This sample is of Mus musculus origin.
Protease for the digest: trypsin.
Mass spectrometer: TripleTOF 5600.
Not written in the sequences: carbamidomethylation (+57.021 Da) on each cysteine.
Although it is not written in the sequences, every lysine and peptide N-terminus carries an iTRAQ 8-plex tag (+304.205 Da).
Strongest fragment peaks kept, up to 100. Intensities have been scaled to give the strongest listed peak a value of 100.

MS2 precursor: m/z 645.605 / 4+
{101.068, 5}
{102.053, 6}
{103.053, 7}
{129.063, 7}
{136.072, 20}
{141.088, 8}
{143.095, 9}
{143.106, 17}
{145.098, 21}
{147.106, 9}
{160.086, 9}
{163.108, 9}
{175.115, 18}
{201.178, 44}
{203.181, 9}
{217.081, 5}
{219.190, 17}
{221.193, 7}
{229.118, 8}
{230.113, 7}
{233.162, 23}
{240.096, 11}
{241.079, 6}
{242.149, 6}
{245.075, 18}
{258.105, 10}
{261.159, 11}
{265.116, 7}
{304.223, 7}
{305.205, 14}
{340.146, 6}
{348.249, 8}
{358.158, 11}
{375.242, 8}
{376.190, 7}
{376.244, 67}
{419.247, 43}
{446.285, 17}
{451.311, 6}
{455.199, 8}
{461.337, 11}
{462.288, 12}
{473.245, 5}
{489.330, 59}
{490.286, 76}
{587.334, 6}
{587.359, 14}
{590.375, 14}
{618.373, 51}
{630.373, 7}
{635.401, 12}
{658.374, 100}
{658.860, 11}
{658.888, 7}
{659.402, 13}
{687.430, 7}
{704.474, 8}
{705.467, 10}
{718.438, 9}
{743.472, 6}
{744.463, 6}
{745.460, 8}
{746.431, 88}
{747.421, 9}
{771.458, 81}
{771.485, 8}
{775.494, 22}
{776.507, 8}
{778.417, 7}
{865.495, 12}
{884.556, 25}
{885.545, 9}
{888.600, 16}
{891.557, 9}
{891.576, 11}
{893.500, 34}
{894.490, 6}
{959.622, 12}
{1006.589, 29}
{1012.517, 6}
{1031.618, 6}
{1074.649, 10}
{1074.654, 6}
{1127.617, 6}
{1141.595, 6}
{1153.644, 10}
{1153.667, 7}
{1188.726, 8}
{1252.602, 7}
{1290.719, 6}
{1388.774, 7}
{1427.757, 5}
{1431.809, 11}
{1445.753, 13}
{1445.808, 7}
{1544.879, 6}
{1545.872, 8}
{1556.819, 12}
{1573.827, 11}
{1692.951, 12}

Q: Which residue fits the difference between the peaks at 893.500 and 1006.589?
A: The spacing of 113.089 matches leucine or isoleucine (L/I), whose residue mass is 113.084.

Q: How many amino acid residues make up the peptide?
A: 16 residues long.

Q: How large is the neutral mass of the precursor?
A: Using (m/z − 1.00728) × 4, the mass is 2578.391 Da.

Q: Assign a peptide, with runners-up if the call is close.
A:
#1 ALEQFLQEYFDGNLKR 0.99

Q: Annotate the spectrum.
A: imm(Y) 136.072 | y1 175.115 | a1 348.249 | b1 376.244 | y5^2 446.285 | a2 461.337 | b2 489.330 | a3 590.375 | b3 618.373 | y8^2 658.860 | a4 718.438 | b4 746.431 | y10-18^2 778.417 | y5 891.576 | b5 893.500 | b6 1006.589 | y7 1153.667 | y9-18 1427.757 | y9 1445.753 | b10-17 1556.819 | b10 1573.827

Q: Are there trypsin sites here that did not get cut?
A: No cut occurred after K15, so the count is 1.